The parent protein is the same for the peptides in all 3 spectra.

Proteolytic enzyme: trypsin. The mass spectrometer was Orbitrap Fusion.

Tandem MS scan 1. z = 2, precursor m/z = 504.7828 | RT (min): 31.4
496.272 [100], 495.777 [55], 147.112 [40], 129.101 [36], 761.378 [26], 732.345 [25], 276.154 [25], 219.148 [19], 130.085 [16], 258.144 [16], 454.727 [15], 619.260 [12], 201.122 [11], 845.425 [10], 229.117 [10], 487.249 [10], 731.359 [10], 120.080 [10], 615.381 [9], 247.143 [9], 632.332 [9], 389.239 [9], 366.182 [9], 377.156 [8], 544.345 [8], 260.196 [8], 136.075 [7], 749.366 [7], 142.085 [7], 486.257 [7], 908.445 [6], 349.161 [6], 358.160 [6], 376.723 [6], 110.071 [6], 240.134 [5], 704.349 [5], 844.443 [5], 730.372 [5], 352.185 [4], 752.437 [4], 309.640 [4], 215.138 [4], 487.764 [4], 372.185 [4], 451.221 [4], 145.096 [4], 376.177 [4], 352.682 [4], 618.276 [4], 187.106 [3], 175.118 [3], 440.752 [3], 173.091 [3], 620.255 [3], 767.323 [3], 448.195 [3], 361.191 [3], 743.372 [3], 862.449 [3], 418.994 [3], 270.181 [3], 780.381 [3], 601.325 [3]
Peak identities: 147.112 is y1, 260.196 is y2, 544.345 is y5, 615.381 is y6, 752.437 is y7, 376.723 is y7²⁺, 440.752 is y9²⁺, 749.366 is b8, 862.449 is b9, 129.101 is y1-H2O, 130.085 is y1-NH3, 377.156 is b4-NH3, 448.195 is b5-NH3, 618.276 is b7-H2O, 619.260 is b7-NH3, 309.640 is b7-H2O²⁺, 731.359 is b8-H2O, 732.345 is b8-NH3, 366.182 is b8-H2O²⁺, 844.443 is b9-H2O, 845.425 is b9-NH3, 495.777 is precursor-H2O²⁺, 496.272 is precursor-NH3²⁺, 110.071 is imm(H)
Suggested sequence: QGAHAGNLIK
Assignment confidence: 0.99

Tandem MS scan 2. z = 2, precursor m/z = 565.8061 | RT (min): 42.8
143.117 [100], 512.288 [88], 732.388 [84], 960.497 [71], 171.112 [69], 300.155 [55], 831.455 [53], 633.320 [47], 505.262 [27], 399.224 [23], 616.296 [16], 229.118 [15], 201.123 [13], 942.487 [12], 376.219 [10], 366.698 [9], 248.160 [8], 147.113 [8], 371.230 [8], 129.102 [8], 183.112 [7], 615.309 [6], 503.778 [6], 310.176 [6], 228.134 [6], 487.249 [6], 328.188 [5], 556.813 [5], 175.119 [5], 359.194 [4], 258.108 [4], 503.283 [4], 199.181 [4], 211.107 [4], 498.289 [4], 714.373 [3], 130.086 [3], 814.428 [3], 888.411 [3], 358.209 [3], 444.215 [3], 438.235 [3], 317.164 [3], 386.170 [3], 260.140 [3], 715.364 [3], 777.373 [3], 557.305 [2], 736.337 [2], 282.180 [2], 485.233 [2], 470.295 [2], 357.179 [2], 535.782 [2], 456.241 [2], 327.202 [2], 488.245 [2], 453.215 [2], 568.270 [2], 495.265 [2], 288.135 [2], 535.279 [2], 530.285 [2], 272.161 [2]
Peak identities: 147.113 is y1, 248.160 is y2, 376.219 is y3, 505.262 is y4, 633.320 is y5, 317.164 is y5²⁺, 732.388 is y6, 366.698 is y6²⁺, 831.455 is y7, 960.497 is y8, 530.285 is y9²⁺, 171.112 is b2, 300.155 is b3, 399.224 is b4, 498.289 is b5, 129.102 is y1-H2O, 130.086 is y1-NH3, 358.209 is y3-H2O, 359.194 is y3-NH3, 487.249 is y4-H2O, 615.309 is y5-H2O, 616.296 is y5-NH3, 714.373 is y6-H2O, 715.364 is y6-NH3, 814.428 is y7-NH3, 942.487 is y8-H2O, 143.117 is a2, 272.161 is a3, 371.230 is a4, 470.295 is a5, 201.123 is VE-CO internal, 211.107 is VE-H2O internal, 228.134 is VQ internal, 229.118 is VE internal, 258.108 is QE internal, 310.176 is VEV-H2O internal, 327.202 is VVQ internal, 328.188 is VEV internal, 357.179 is VQE internal, 386.170 is QEQ internal, 485.233 is VQEQ internal
Suggested sequence: AVEVVQEQTK
Assignment confidence: 0.99

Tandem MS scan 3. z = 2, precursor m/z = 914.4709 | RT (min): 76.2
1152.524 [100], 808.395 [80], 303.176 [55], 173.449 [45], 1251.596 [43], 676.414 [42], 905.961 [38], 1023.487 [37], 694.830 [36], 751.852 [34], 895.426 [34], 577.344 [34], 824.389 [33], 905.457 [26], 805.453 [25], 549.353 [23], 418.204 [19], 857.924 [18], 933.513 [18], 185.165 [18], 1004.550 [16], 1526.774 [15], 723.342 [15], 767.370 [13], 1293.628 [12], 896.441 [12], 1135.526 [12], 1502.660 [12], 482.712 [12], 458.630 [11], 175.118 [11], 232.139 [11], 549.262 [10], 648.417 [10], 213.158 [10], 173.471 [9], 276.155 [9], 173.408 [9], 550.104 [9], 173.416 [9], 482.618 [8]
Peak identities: 175.118 is y1, 232.139 is y2, 303.176 is y3, 418.204 is y4, 767.370 is y7, 824.389 is y8, 895.426 is y9, 1023.487 is y10, 1152.524 is y11, 1251.596 is y12, 694.830 is y13²⁺, 723.342 is y14²⁺, 751.852 is y15²⁺, 808.395 is y16²⁺, 857.924 is y17²⁺, 213.158 is b2, 577.344 is b6, 676.414 is b7, 805.453 is b8, 933.513 is b9, 1004.550 is b10, 185.165 is a2, 549.353 is a6, 648.417 is a7, 905.457 is precursor-H2O²⁺, 905.961 is precursor-NH3²⁺
Suggested sequence: IVLGGHVEQAGSYVDAGR
Assignment confidence: 0.99

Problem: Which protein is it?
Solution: Alanine--tRNA ligase (alaS, A0AA41K6W0, Enterocloster citroniae).

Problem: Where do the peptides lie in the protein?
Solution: IVLGGHVEQAGSYVDAGR (586-603), QGAHAGNLIK (835-844), AVEVVQEQTK (878-887).

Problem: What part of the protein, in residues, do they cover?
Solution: Of 887 residues, they cover 38 (4%).